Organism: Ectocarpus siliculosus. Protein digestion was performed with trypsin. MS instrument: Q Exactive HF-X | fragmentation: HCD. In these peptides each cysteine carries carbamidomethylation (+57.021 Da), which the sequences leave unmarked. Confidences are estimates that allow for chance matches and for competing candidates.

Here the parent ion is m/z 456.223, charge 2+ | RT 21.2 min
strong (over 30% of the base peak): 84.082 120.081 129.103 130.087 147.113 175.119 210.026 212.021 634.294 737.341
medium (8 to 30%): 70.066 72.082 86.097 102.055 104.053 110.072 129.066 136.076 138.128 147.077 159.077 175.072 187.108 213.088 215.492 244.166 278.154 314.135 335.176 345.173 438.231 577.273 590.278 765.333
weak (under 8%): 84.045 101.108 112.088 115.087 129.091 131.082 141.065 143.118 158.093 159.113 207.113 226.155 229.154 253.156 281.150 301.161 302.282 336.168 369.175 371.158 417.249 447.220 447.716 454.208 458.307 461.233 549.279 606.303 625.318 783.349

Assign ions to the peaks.
y1-H2O	129.10
y1	147.11
y1-NH3	130.09
imm K-NH3	84.08
b6	634.29
imm F	120.08
a7	737.34
imm M	104.05
b7	765.33
b5	577.27
y3	335.18
imm E	102.06
y2	278.15
imm E-H2O	84.05
b3	301.16
p-NH3(2+)	447.72
a5	549.28
imm K	101.11
imm R-NH3	112.09
a6	606.30
p-H2O(2+)	447.22

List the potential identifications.
1. SGRFEGMK (confidence 99%)

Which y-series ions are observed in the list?
y1, y2 and y3.

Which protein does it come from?
Phosphoadenylyl-sulfate reductase (Thioredoxin) (Esi_0274_0029, D7FUM6), residues 291 to 298.

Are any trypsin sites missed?
1, located after R3.